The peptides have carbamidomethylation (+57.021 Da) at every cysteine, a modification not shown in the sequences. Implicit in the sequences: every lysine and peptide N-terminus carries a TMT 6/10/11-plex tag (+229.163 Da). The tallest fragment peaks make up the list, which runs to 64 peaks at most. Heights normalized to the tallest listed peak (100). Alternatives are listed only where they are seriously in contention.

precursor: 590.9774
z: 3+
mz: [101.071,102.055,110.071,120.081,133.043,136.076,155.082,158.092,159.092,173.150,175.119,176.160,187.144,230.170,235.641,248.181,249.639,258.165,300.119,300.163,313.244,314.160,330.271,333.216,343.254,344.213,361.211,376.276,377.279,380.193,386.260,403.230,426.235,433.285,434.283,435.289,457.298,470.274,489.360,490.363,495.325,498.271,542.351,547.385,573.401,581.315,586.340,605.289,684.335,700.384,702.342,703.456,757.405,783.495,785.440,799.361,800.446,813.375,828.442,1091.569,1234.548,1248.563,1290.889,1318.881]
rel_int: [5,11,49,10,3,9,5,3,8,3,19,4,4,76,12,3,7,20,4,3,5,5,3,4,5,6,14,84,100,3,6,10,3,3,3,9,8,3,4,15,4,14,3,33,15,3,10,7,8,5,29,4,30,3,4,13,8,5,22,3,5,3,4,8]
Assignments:
- 175.119: y1
- 403.230: y3
- 605.289: y5
- 702.342: y6
- 344.213: b1
- 457.298: b2
- 586.340: b3
- 700.384: b4
- 757.405: b5
- 828.442: b6
- 158.092: y1-NH3
- 684.335: y6-H2O
- 813.375: y7-NH3
- 800.446: a6
- 300.119: internal PSD
- 426.235: internal LQPS
- 101.071: immonium Q
- 102.055: immonium E
- 230.170: intact tag
Candidate sequences: {"NLENGALQPSDLDR": 0.99}
Modifications: only the fixed ones; Chemical formula: C71[13C]4H124N21[15N]O27; Monoisotopic mass: 1769.9111 Da; Explained intensity: 34%; Cleavages seen: 10 of 13; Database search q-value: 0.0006; Species: Homo sapiens; Neutral mass: 1769.910 Da

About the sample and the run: Source species: Homo sapiens. Experimental condition: material: esophageal biopsy; multiplexed: Barrett's esophagus, paired adjacent normal and non-Barrett's control biopsies. Protein cleavage by trypsin. Mass spectrometer: Q Exactive HF-X. The software merged each recognised isotope cluster into one peak at charge 1.